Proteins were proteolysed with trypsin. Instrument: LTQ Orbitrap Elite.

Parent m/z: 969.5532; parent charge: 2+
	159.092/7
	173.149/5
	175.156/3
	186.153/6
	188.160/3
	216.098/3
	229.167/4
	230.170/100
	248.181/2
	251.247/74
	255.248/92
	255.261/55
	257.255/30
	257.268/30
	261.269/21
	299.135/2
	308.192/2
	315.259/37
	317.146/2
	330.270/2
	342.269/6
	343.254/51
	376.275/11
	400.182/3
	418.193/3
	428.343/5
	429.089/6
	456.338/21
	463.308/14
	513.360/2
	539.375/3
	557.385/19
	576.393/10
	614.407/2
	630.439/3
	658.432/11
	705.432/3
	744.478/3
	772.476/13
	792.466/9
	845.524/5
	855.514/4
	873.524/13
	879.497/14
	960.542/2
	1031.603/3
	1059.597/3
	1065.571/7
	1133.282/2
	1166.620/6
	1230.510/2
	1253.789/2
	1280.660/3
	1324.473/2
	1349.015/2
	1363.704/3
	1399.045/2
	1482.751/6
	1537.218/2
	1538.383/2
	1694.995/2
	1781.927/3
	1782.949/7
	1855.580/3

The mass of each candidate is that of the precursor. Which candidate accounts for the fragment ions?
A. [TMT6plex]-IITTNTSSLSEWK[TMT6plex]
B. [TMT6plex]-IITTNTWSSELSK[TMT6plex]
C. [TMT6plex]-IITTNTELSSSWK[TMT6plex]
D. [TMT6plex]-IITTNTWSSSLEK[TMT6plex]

Answer: B
Looking at matched b and y ions, we get 12 for A, 17 for B, 11 for C and 15 for D.

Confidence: near certain, 99%
Labelled peaks: [(376.275, "y(1)"), (463.308, "y(2)"), (576.393, "y(3)"), (705.432, "y(4)"), (792.466, "y(5)"), (879.497, "y(6)"), (1065.571, "y(7)"), (1166.620, "y(8)"), (1280.660, "y(9)"), (1482.751, "y(11)"), (343.254, "b(1)"), (456.338, "b(2)"), (557.385, "b(3)"), (658.432, "b(4)"), (772.476, "b(5)"), (873.524, "b(6)"), (1059.597, "b(7)"), (1363.704, "y(10)-H2O"), (539.375, "b(3)-H2O"), (855.514, "b(6)-H2O"), (315.259, "a(1)"), (428.343, "a(2)"), (630.439, "a(4)"), (744.478, "a(5)"), (845.524, "a(6)"), (1031.603, "a(7)"), (960.542, "p-H2O++"), (299.135, "internal-TTN-H2O"), (317.146, "internal-TTN"), (418.193, "internal-TTNT"), (159.092, "immonium W"), (230.170, "intact tag")]